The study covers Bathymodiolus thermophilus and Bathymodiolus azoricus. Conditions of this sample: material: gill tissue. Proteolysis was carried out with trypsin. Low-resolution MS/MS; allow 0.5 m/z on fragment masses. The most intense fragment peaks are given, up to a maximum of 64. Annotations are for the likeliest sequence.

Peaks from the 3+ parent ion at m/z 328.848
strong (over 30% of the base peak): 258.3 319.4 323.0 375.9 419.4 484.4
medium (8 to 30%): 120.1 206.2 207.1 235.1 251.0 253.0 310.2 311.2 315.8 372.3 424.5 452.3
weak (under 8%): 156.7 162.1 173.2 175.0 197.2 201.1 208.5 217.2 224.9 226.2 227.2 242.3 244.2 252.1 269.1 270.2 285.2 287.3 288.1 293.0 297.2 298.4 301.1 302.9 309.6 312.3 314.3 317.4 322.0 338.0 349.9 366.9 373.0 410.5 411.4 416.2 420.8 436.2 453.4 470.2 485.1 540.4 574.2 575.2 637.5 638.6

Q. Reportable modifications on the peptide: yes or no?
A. None.

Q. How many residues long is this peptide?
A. 8 amino acid residues.

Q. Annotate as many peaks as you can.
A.
* 206.2 = y3++ +VHR
* 637.5 = y5+ +PE
* 319.4 = y5++
* 375.9 = y6++ +L
* 251.0 = y6+++
* 419.4 = y7++ +S
* 235.1 = b2+ +FS
* 574.2 = b5+ +LPE
* 310.2 = y5-H2O++
* 323.0 = prec-H2O+++
* 120.1 = imm(F)
* 575.2 = b5+ isotope
* 638.6 = y5+ isotope

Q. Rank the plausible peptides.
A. FSLPEVHR
Assignment confidence: 99%

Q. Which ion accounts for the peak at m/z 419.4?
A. What appears at m/z 419.4 is y7++, namely the last 7 residues (SLPEVHR), charge 2+.

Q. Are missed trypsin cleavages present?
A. Zero.